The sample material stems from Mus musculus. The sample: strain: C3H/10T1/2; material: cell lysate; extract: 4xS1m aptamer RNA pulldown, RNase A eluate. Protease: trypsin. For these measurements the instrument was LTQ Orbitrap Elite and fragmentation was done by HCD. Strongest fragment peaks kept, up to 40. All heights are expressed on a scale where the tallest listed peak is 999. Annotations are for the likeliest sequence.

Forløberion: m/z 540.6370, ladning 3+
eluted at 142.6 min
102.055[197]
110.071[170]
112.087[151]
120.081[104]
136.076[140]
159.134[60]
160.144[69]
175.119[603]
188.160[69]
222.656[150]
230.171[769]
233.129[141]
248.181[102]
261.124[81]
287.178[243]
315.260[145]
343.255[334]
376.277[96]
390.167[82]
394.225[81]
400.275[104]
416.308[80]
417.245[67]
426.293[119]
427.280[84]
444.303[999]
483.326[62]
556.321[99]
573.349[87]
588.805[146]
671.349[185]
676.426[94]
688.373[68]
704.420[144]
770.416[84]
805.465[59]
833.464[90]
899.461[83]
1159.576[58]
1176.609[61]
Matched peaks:
m/z 175.119: y1+
m/z 222.656: y3++
m/z 573.349: y4+
m/z 287.178: y4++
m/z 688.373: y5+
m/z 394.225: y6++
m/z 588.805: y9++
m/z 343.255: b1+
m/z 444.303: b2+
m/z 704.420: b4+
m/z 833.464: b5+
m/z 1176.609: b8+
m/z 427.280: y3-NH3+
m/z 556.321: y4-NH3+
m/z 671.349: y5-NH3+
m/z 770.416: y6-NH3+
m/z 899.461: y7-NH3+
m/z 1159.576: y9-NH3+
m/z 426.293: b2-H2O+
m/z 315.260: a1+
m/z 416.308: a2+
m/z 676.426: a4+
m/z 805.465: a5+
m/z 233.129: PY-CO internal
m/z 261.124: PY internal
m/z 390.167: PYE internal
m/z 102.055: immonium E
m/z 112.087: immonium R-NH3
m/z 136.076: immonium Y
m/z 230.171: cleaved tag
First choice: [TMT6plex]-LTPYEVDELRR
Assignment confidence: confident
Calculated monoisotopic mass: 1618.8882 Da; Error: +0.6 ppm; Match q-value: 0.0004; From protein: Probable ATP-dependent RNA helicase DDX17 (Ddx17, Q501J6); Residues: 65-75; Precursor neutral mass: 1618.889 Da; Stretches of unproven order: P3-Y4, L9-R10